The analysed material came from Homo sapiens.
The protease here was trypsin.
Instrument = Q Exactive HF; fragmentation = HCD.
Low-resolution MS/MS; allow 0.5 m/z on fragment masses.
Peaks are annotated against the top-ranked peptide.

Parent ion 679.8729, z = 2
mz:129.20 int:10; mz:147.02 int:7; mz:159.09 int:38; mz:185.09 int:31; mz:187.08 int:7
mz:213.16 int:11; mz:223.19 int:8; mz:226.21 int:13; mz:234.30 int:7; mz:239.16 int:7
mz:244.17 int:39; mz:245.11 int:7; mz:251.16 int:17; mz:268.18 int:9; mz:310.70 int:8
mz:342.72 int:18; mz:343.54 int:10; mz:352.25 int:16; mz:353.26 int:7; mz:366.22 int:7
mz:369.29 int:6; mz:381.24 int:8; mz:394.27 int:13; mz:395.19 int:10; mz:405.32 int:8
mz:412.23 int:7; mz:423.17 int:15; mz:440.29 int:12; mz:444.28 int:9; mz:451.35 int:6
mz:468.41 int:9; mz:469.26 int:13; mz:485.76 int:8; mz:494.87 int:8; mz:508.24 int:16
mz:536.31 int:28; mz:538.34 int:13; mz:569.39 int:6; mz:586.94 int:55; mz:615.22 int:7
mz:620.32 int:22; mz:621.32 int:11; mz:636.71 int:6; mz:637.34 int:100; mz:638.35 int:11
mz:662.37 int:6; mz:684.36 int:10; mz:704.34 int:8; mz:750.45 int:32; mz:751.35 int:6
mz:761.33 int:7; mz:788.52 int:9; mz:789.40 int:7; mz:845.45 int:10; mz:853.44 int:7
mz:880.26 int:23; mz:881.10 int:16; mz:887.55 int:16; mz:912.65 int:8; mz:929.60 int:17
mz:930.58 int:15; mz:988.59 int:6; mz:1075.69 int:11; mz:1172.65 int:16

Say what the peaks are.
129.20 (y1-H2O), 147.02 (y1), 159.09 (a2), 187.08 (b2), 226.21 (y2-H2O), 244.17 (y2), 394.27 (y4-H2O), 412.23 (y4), 444.28 (a5 or y9^2+), 451.35 (y5-H2O), 469.26 (y5), 485.76 (y10-H2O^2+), 494.87 (y10^2+), 538.34 (y11^2+), 586.94 (y12^2+), 620.32 (y7-NH3), 621.32 (y7-NH3 iso1), 637.34 (y7), 638.35 (y7 iso1), 704.34 (b7-H2O), 750.45 (y8), 751.35 (y8 iso1), 887.55 (y9), 988.59 (y10), 1075.69 (y11), 1172.65 (y12)

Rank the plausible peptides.
SVPSTHLPAGPAPK (prob. 99%)

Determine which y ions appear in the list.
y1, y2, y4, y5, y7, y8, y9, y10, y11 and y12.

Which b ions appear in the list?
b2.

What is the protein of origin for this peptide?
Charged multivesicular body protein 4a (CHMP4A, Q9BY43), residues 193 to 206.

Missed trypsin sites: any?
No missed cleavages.